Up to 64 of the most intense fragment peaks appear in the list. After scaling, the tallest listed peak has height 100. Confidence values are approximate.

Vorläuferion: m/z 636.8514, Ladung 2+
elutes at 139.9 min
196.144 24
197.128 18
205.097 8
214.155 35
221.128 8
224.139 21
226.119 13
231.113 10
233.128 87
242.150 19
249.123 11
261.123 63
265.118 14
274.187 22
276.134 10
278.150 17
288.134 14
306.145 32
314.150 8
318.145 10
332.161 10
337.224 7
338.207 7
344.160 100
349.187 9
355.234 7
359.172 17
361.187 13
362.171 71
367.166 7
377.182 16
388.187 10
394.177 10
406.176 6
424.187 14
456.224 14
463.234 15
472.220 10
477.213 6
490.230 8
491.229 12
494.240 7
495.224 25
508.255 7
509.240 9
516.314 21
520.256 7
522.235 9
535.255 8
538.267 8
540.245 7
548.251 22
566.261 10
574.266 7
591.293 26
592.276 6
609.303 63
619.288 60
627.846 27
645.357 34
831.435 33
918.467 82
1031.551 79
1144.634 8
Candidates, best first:
1) QLLSWELEVR, 99%
Calculated mass: 1271.6874 Da; Error: +0.7 ppm; Share of listed intensity explained: 29%; Cleavages seen: 7 of 9; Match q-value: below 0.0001; Protein: YicC family protein (CT0246, Q8KFS6); Residues: 41-50; Protein's organism: Chlorobaculum tepidum; Precursor neutral mass: 1271.688 Da
Marked peaks:
- y2 +VR, 274.19
- y4 +LE, 516.31
- y5 +E, 645.36
- y6 +W, 831.44
- y7 +S, 918.47
- y8 +L, 1031.55
- y9 +L, 1144.63
- b2 +QL, 242.15
- b3 +L, 355.23
- b2-H2O, 224.14
- b3-H2O, 337.22
- b3-NH3, 338.21
- a2, 214.16
- precursor-H2O²⁺, 627.85

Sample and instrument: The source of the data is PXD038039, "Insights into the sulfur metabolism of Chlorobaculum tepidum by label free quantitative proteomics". The sample derives from Chlorobaculum tepidum TLS. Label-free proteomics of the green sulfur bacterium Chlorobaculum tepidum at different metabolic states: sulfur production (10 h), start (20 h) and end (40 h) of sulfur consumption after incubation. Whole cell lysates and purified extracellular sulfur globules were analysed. Sample conditions: material: whole cell lysate; time: 20 hours post incubation. enzyme=trypsin. Fragmented by HCD.